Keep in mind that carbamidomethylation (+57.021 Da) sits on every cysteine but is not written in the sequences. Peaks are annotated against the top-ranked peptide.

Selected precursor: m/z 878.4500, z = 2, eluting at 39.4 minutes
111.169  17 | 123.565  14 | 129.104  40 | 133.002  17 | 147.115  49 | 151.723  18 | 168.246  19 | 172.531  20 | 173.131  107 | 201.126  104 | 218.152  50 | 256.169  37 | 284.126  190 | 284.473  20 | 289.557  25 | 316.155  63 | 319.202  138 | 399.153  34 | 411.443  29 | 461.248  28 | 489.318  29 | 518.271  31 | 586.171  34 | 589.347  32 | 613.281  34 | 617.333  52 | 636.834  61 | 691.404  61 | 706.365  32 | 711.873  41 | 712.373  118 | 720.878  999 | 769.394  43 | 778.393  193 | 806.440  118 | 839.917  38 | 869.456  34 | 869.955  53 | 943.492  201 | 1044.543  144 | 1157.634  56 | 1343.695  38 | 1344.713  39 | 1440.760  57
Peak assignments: y1+ (147.12) | y2+ (218.15) | y3+ (319.20) | y7+ (691.40) | y8+ (806.44) | y9+ (943.49) | y10+ (1044.54) | y11+ (1157.63) | y12++ (636.83) | y13+ (1343.70) | y14+ (1440.76) | y14++ (720.88) | y15++ (778.39) | b2+ (201.13) | b3+ (316.16) | y1-H2O+ (129.10) | y14-H2O++ (711.87) | y15-H2O++ (769.39) | a2+ (173.13) | precursor-H2O++ (869.46) | int. DPA (284.13) | int. DPAD (399.15) | precursor-H2O++ 13C (869.96)
Best candidate: SLDPADLTHDTTGLTAK
Estimated probability: 0.99
Formula: C74H122N20O29; Calculated mass: 1754.8687 Da; Error: +9.6 ppm; Intensity explained: 81%; Source protein: Neudesin (NENF, Q9UMX5); Observed mass: 1754.885 Da

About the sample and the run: This one is from Homo sapiens. Spectra were acquired by HCD fragmentation.